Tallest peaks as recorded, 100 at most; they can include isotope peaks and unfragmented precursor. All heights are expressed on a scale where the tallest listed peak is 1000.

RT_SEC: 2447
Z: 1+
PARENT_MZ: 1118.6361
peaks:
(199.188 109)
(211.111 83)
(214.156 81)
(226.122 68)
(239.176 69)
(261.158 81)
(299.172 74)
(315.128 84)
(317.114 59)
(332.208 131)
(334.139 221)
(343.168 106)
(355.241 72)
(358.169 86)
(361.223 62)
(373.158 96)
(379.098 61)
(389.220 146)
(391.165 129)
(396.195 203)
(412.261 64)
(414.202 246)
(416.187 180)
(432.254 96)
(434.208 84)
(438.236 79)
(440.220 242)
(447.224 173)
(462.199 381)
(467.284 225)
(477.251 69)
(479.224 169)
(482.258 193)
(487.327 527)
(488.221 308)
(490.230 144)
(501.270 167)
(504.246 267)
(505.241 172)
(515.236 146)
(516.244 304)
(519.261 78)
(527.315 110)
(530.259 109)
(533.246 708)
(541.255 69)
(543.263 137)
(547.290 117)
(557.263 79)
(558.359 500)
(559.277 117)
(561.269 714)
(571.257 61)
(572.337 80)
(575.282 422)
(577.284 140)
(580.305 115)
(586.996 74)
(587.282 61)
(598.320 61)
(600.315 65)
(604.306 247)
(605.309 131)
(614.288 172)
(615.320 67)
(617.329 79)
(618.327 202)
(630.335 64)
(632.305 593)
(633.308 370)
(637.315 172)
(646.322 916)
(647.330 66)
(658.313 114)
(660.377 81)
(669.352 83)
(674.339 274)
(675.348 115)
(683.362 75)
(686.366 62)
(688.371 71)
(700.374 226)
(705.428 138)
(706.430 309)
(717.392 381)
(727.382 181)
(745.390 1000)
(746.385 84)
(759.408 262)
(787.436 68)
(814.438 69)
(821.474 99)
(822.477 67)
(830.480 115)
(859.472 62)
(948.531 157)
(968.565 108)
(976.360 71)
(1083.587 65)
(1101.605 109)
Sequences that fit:
1. AVAGDFALINK (confidence 99%)
Modified residues: none
Chemical formula: C51H83N13O15
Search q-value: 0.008
Organism: Homo sapiens
Neutral mass: 1117.629 Da
Order not shown by the fragments: A1-V2, A3-G4, N10-K11
Annotated peaks: 214.156 (a3) | 261.158 (y2) | 299.172 (b4) | 334.139 (internal-DFA) | 343.168 (internal-VAGD) | 391.165 (internal-AGDF) | 396.195 (b5-H2O) | 412.261 (internal-ALIN) | 414.202 (b5) | 447.224 (internal-DFAL) | 487.327 (y4) | 543.263 (b6-H2O) | 558.359 (y5) | 561.269 (b6) | 604.306 (a7) | 605.309 (a7+i) | 614.288 (b7-H2O) | 632.305 (b7) | 633.308 (b7+i) | 705.428 (y6) | 717.392 (a8) | 727.382 (b8-H2O) | 745.390 (b8) | 746.385 (b8+i) | 859.472 (y8-H2O) | 948.531 (y9) | 1101.605 (precursor-NH3)

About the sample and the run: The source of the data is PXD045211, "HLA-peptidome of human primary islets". Sample: Homo sapiens. Take into account that no protease digestion was applied to these peptides. The data come from timsTOF SCP.